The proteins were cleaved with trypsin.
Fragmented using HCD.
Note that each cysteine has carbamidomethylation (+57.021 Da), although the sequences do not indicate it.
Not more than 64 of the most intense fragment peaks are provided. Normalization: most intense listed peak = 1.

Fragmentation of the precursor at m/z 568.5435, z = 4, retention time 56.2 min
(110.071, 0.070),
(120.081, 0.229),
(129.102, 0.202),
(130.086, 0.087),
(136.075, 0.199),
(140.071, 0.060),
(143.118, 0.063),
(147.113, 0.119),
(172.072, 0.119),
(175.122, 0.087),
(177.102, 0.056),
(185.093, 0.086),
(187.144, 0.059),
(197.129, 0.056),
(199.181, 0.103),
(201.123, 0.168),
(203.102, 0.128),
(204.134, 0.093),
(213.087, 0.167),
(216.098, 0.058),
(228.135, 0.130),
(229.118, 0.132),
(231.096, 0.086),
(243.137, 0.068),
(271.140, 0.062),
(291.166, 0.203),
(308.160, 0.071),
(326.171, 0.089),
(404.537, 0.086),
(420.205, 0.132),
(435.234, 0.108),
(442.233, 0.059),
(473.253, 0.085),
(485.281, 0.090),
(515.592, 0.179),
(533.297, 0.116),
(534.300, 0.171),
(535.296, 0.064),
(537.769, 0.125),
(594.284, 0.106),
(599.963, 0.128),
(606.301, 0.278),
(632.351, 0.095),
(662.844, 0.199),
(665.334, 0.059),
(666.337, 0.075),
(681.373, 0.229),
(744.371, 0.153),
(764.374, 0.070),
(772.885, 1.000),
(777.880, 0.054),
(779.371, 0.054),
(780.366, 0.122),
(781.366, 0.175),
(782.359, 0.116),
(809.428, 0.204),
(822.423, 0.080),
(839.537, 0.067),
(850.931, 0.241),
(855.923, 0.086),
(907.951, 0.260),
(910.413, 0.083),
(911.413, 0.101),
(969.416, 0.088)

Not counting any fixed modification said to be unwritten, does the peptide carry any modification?
Modifications to report: none.

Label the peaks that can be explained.
110.071 = imm H, 136.075 = imm Y, 172.072 = internal NG, 175.122 = y1, 185.093 = internal SP, 201.123 = internal LS, 203.102 = a2, 213.087 = b2-18, 228.135 = internal LN, 231.096 = b2, 271.140 = internal NGV, 326.171 = b3-18, 404.537 = y10^3, 442.233 = y11^3, 473.253 = y8^2, 515.592 = y13^3, 537.769 = y9^2, 606.301 = y10^2, 662.844 = y11^2, 744.371 = y12^2, 764.374 = y13-17^2, 772.885 = y13^2, 822.423 = y14^2, 850.931 = y15^2, 907.951 = y16^2

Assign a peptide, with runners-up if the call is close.
ETLLNGVGYLHEGLSPMERR
Confidence: 99%

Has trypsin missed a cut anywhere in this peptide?
Total missed: 1 (after R19).